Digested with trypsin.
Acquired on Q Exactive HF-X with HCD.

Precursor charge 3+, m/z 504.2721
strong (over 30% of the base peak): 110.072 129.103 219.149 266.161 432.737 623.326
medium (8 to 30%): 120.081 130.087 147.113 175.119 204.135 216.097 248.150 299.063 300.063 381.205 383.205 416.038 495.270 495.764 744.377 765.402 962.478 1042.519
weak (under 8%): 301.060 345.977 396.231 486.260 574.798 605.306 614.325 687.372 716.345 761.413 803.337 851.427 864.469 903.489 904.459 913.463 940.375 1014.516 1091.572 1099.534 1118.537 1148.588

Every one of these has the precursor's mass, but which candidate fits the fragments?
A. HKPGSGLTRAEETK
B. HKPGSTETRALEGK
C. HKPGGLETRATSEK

Answer: B (HKPGSTETRALEGK).

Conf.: 99%
Peak assignments:
y1 147.11
y2 204.14
y8 903.49
y10 1091.57
y11 1148.59
y11^2 574.80
y12^2 623.33
y13^2 687.37
b2 266.16
y1-H2O 129.10
y1-NH3 130.09
y12-H2O^2 614.33
b2-H2O 248.15
Imm-H 110.07